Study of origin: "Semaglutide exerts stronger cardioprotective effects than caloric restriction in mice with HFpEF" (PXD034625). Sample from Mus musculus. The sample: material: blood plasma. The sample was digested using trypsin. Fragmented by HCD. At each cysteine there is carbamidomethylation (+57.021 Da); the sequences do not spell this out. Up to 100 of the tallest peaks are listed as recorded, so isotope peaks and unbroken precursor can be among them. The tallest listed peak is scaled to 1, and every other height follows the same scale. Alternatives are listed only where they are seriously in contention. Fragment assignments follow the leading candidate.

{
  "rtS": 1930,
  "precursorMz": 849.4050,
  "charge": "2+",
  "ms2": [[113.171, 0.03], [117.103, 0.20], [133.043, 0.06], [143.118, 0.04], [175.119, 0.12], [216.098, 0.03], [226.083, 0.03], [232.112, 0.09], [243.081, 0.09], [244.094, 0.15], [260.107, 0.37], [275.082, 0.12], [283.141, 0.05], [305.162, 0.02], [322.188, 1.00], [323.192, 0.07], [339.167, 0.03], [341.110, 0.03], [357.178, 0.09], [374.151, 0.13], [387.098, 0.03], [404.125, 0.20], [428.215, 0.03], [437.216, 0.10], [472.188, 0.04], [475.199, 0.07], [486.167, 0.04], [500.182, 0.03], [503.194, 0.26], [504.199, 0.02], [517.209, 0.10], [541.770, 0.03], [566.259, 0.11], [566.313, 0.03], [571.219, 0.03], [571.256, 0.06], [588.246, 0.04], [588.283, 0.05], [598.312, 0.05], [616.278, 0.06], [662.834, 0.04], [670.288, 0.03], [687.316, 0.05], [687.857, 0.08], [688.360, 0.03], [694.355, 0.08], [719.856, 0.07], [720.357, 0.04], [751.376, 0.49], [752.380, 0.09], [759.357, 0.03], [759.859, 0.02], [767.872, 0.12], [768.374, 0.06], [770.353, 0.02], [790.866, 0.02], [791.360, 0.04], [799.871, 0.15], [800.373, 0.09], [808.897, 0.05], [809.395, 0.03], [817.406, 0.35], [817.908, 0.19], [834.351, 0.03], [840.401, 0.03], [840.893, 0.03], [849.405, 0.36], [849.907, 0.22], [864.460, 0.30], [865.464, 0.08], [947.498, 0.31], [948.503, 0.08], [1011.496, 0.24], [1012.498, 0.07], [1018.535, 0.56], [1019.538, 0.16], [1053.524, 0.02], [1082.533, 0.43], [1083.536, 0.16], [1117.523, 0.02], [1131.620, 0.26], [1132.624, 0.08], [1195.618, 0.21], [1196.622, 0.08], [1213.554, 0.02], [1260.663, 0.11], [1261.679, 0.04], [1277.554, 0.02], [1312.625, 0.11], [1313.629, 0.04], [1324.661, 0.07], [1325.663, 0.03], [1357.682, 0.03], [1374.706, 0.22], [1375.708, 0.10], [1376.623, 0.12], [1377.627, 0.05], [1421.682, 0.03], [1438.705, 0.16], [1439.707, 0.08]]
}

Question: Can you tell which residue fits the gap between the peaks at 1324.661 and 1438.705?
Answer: The match is asparagine (N): gap 114.044, residue mass 114.043.

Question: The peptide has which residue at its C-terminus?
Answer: Arginine [R].

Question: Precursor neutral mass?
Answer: The calculation (m/z − 1.00728) × 2 returns 1696.795 Da.

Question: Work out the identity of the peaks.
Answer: y1 175.119, y2 322.188, y3 437.216, y4 566.259, y5 694.355, y6 751.376, y7 864.460, y8 1011.496, y9 1082.533, y9^2 541.770, y10 1195.618, y10^2 598.312, y11 1324.661, y11^2 662.834, y12 1438.705, y12^2 719.856, y13^2 799.871, b2 260.107, b3 374.151, b4 503.194, b5 616.278, b6 687.316, b7 834.351, b12 1376.623, y2-17 305.162, y8-64 947.498, y9-64 1018.535, y10-64 1131.620, y10-64^2 566.313, y11-64 1260.663, y12-64 1374.706, y12-17 1421.682, y12-64^2 687.857, y13-64^2 767.872, y13-18^2 790.866, y13-17^2 791.360, b4-17 486.167, b6-17 670.288, b7-64 770.353, b12-64 1312.625, a2 232.112, a4 475.199, a5 588.283, prec-64^2 817.406, prec-18^2 840.401, prec^2 849.405, internal NE-28 216.098, internal NE-18 226.083, internal NE 244.094, internal CN 275.082, internal NEL-18 339.167, internal NEL 357.178, internal CNE 404.125, internal NELA 428.215, internal CNEL 517.209, C(cam) immonium 133.043, y2 isotope 323.192, b4 isotope 504.199, y12-64^2 isotope 688.360, y12^2 isotope 720.357, y6 isotope 752.380, y13-64^2 isotope 768.374, y13^2 isotope 800.373, prec-64^2 isotope 817.908, prec^2 isotope 849.907, y7 isotope 865.464, y8-64 isotope 948.503, y8 isotope 1012.498, y9-64 isotope 1019.538, y9 isotope 1083.536, y10-64 isotope 1132.624, y10 isotope 1196.622, b12-64 isotope 1313.629, y11 isotope 1325.663, y12-64 isotope 1375.708, b12 isotope 1377.627, y12 isotope 1439.707

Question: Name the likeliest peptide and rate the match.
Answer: VCNELAM(ox)LGKEDFR
Confidence: almost certain
Runners-up: nothing close

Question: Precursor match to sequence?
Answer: Error +2.5 ppm vs. calculated m/z 849.4029.